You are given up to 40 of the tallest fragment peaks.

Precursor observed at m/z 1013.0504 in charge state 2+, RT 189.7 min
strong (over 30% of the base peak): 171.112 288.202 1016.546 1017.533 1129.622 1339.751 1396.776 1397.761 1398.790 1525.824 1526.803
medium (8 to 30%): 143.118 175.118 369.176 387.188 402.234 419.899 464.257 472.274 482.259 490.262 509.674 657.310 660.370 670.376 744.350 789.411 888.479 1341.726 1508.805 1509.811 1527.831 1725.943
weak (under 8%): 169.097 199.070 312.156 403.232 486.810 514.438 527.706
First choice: AVESLEGPLLQVEGLSDLR
P(correct): 0.99
Mass error: +3.6 ppm; Protein match: Exocyst complex component 4 (EXOC4, Q96A65); Location: 160-178; Organism: Homo sapiens; Precursor neutral mass: 2024.086 Da; Residues whose order the peaks leave open: A1-V2, P8-L9, G14-L15
Ion assignments: y13 (1396.776) | y12 (1339.751) | y9 (1016.546) | y14 (1525.824) | y2 (288.202) | y10 (1129.622) | b2 (171.112) | y7 (789.411) | y8 (888.479) | y6 (660.370) | a2 (143.118) | b4 (387.188) | y16 (1725.943) | y14-NH3 isotope (1509.811) | y4 (490.262) | b5-H2O (482.259) | y14-NH3 (1508.805) | b4-H2O (369.176) | y12²⁺ (670.376) | y1 (175.118) | y3 (403.232)

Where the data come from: The sample under study is from Homo sapiens. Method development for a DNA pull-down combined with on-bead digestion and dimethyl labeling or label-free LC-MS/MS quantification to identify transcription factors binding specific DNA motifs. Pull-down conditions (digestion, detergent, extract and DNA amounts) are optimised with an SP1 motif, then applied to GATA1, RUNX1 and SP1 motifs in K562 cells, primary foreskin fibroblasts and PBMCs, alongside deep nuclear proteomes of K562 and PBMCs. Sample details: strain: K562; treatment: none (nuclear proteome); extract: nuclear extract, FASP digest; method: label-free, SAX fractionation; fraction: SAX pH 3. Fragmentation was done with HCD.